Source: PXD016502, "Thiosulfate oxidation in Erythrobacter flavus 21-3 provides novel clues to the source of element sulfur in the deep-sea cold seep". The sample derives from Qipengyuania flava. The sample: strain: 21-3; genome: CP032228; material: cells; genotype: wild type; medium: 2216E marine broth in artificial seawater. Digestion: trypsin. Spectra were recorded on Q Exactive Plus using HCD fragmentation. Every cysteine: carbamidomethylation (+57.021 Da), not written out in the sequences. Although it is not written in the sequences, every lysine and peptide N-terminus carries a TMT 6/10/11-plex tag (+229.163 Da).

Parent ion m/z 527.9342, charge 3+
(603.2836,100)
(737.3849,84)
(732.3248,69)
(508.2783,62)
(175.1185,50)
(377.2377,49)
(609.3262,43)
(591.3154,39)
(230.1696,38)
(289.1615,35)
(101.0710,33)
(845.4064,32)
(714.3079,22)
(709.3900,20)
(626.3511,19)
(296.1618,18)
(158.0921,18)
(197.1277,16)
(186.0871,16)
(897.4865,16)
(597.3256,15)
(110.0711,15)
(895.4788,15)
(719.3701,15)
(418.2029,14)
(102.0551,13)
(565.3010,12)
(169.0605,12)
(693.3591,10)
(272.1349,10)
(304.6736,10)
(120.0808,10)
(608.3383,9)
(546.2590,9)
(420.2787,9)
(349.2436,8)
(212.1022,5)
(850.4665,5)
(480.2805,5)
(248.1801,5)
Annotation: 175.1185 y1; 289.1615 y2; 418.2029 y3; 546.2590 y4; 603.2836 y5; 732.3248 y6; 845.4064 y7; 377.2377 b1; 508.2783 b2; 609.3262 b3; 737.3849 b4; 850.4665 b5; 158.0921 y1-17; 272.1349 y2-17; 714.3079 y6-18; 591.3154 b3-18; 719.3701 b4-18; 349.2436 a1; 480.2805 a2; 709.3900 a4; 186.0871 int(GQ); 101.0710 immonium Q; 102.0551 immonium E; 120.0808 immonium F; 230.1696 whole tag
Best match: FMTQIEGQENR (very strong)
Mods: only the fixed ones
Calculated monoisotopic mass: 1580.7820 Da
Mass error: -0.8 ppm
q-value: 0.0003
Species: Qipengyuania flava
Precursor neutral mass: 1580.781 Da